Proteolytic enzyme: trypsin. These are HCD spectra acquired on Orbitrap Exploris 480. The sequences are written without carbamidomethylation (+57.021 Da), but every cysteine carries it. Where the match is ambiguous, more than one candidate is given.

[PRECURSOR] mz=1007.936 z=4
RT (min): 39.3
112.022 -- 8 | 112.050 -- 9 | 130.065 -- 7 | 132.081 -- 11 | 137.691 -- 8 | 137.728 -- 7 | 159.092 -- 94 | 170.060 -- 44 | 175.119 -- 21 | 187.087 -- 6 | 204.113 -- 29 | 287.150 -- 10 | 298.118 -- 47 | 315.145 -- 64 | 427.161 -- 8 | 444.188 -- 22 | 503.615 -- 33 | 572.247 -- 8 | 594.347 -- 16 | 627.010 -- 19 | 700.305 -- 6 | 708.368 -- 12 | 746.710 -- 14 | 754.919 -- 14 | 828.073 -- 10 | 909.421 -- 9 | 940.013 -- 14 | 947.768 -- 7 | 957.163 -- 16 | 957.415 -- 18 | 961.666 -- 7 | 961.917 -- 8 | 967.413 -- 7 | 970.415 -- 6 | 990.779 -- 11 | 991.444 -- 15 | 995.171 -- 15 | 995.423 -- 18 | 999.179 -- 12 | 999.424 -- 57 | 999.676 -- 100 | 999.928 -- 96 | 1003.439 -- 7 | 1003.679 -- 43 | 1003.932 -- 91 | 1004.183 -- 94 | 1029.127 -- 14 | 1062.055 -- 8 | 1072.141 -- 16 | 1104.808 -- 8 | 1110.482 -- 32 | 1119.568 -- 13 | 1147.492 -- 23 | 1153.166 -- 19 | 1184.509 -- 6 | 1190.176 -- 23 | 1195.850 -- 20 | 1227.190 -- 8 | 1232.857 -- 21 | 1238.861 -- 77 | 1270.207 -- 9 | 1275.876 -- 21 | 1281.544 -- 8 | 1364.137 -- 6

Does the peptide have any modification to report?
No modifications to list.

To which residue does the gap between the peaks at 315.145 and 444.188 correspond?
Spacing 129.043 -> glutamate (E), residue mass 129.043.

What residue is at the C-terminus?
Arginine (R).

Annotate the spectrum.
175.119 [y(1) +R], 594.347 [y(10)++], 754.919 [y(13)++ +PSH], 503.615 [y(13)+++], 940.013 [y(16)++ +EQI], 627.010 [y(16)+++], 1062.055 [y(18)++ +ED], 708.368 [y(18)+++], 1119.568 [y(19)++ +D], 746.710 [y(19)+++], 828.073 [y(21)+++ +ED], 909.421 [y(23)+++ +ED], 947.768 [y(24)+++ +D], 990.779 [y(25)+++ +E], 1029.127 [y(26)+++ +D], 1072.141 [y(27)+++ +E], 1110.482 [y(28)+++ +D], 1153.166 [y(29)+++ +Q], 1195.850 [y(30)+++ +Q], 1238.861 [y(31)+++ +E], 1281.544 [y(32)+++ +Q], 315.145 [b(2) +WQ], 444.188 [b(3) +E], 572.247 [b(4) +Q], 700.305 [b(5) +Q], 298.118 [b(2)-NH3], 427.161 [b(3)-NH3], 287.150 [a(2)], 1003.439 [precursor-H2O++++], 1003.679 [precursor-NH3++++], 159.092 [imm W], 1003.932 [precursor-NH3++++ 13C], 1004.183 [precursor-NH3++++ 13C2]

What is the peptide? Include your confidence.
WQEQQDEDEDEDEDDEDEQIPSHPPRRPSHGKR (99%)

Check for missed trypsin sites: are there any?
missed=2; after R26 and K32.

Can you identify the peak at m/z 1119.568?
m/z 1119.568 is assigned as y(19)++, that is, the last 19 residues (DEDEQIPSHPPRRPSHGKR), charge 2+.

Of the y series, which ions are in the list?
y1, y10, y13, y16, y18, y19, y21, y23, y24, y25, y26, y27, y28, y29, y30, y31 and y32.